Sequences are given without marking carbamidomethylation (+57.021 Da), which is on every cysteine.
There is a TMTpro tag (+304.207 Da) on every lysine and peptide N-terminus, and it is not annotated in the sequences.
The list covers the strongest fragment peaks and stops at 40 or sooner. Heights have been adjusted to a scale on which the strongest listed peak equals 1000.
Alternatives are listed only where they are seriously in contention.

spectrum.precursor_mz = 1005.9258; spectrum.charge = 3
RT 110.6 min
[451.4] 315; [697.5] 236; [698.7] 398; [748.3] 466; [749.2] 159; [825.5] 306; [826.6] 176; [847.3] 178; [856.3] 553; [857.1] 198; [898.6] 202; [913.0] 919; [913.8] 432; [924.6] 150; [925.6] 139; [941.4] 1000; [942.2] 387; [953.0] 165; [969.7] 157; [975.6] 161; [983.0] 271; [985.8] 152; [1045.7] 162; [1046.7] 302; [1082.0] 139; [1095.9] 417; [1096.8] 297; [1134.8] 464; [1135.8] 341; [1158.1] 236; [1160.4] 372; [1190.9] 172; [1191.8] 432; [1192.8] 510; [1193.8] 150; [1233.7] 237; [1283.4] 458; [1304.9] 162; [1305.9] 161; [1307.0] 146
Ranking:
1) VPFIHVGN[+0.9840]QVVSELGPIVQFVK (confidence 75%)
2) VPFIHVGNQ[+0.9840]VVSELGPIVQFVK (confidence 20%)
Same sequence; the site is what is uncertain.
Neutral mass: 3014.756 Da
Fragment matches (best match):
451.4 → y1
697.5 → y3
748.3 → b11^2
825.5 → y4
826.6 → y4 13C
856.3 → b13^2
898.6 → b5
913.0 → b14^2
924.6 → y5
941.4 → b15^2
1046.7 → b17^2
1095.9 → b18^2
1134.8 → y7
1135.8 → y7 13C
1160.4 → b19^2
1191.8 → y8
1233.7 → b20^2
1283.4 → b21^2
1304.9 → y9
1305.9 → y9 13C

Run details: Taxon: Homo sapiens. Experimental condition: material: retina (macular punch inferior to fovea); mixed in multiplex: post-mortem interval 12 h and 18 h, 7 donors; fraction: high pH fraction 40% acetonitrile. Proteins were proteolysed with trypsin. Instrument used: Orbitrap Eclipse. Fragmentation used: CID. Expect fragment mass errors of up to 0.5 m/z.